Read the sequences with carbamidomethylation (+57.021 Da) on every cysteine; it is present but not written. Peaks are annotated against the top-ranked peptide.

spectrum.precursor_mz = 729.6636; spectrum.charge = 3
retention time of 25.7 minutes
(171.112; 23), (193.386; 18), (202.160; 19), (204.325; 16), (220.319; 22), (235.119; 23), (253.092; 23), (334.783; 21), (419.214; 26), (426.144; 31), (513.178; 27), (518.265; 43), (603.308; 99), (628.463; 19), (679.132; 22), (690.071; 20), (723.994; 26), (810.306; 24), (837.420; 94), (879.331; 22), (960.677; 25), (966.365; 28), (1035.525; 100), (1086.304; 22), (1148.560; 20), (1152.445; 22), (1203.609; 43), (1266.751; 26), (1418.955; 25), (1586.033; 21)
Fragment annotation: 603.308 [y5] | 837.420 [y7 +PH] | 419.214 [y7(2+)] | 1035.525 [y9 +PT] | 518.265 [y9(2+)] | 1203.609 [y11 +PA] | 426.144 [b3 +[+42.0106]-MHD] | 513.178 [b4 +S] | 810.306 [b7 +PEA] | 879.331 [b8-H2O] | 966.365 [b9-H2O] | 723.994 [p-NH3(3+)] | 235.119 [int. PH] | 253.092 [int. HD]
ID: [+42.0106]-MHDSPEASSPAPTPHPETTR (fairly high)
Chemical formula: C91H139N27O34S
Mass error: -0.4 ppm
Explained intensity: 64%
From protein: Mannose-6-phosphate isomerase (manA, P73377)
Residues: 1-20
Taxon: Synechocystis sp.
Observed mass: 2185.969 Da
Residues whose order the peaks leave open: M1-D3, P5-A7, P10-A11, P12-T13, P14-H15, P16-R20

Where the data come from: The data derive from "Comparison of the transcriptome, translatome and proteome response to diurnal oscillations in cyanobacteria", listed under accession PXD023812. Species of origin: Synechocystis sp. PCC 6803 substr. GT-I. Conditions of this sample: strain: PCC 6803 substrain GT-I; material: cells; medium: BG-11; setting: turbidostat photobioreactor, artificial day-night light regime, 7% CO2. Proteolytic enzyme: trypsin. Instrument and fragmentation method: Q Exactive HF, HCD.